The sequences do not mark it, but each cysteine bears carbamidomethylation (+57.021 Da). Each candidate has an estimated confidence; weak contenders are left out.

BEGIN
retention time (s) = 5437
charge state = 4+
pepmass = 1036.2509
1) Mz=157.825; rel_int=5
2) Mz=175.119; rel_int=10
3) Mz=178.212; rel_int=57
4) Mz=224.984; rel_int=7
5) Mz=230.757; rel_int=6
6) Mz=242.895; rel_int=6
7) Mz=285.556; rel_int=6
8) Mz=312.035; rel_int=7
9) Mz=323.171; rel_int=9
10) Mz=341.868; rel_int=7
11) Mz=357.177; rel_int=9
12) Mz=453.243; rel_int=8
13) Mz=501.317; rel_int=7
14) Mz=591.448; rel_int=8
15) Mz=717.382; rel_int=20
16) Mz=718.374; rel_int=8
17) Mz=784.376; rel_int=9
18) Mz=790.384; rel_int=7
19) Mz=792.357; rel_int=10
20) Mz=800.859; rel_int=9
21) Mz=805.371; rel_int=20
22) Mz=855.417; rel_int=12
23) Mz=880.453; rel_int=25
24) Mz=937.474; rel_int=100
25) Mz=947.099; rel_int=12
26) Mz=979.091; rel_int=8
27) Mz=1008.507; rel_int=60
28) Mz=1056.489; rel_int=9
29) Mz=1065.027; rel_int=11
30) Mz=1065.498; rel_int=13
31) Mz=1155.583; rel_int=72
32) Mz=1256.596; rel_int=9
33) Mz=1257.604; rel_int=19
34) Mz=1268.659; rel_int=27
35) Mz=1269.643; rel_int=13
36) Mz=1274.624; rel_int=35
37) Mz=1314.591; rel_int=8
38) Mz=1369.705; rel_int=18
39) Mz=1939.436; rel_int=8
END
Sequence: QEVISTSSK(gg)AEPPQCTSLAWSADGQTLFAGYTDNLVR - 90%
Modified residues: a diglycine remnant of ubiquitin on K9
Theoretical neutral mass: 4140.9699 Da
Cleavages seen: 12 of 36
Protein: Small ribosomal subunit protein RACK1 (RACK1, P63244)
Organism: Homo sapiens
Peak identities: 175.119 (y1), 323.171 (int(PPQ)), 357.177 (b3), 453.243 (b4-NH3), 501.317 (y4), 717.382 (y6), 790.384 (b14-NH3 2+), 880.453 (y7), 937.474 (y8), 1008.507 (y9), 1056.489 (b19-NH3 2+), 1065.027 (b19 2+), 1155.583 (y10), 1256.596 (b11-H2O), 1257.604 (b11-NH3), 1268.659 (y11), 1274.624 (b11), 1314.591 (b24-NH3 2+), 1369.705 (y12)

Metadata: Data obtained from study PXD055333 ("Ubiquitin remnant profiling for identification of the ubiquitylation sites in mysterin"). Sample origin: Homo sapiens. The sample: strain: HEK293T; material: cells; extract: K-ε-GG ubiquitin remnant peptide enrichment. Enzymatic digestion was performed using trypsin. Acquisition: HCD on Orbitrap Fusion Lumos.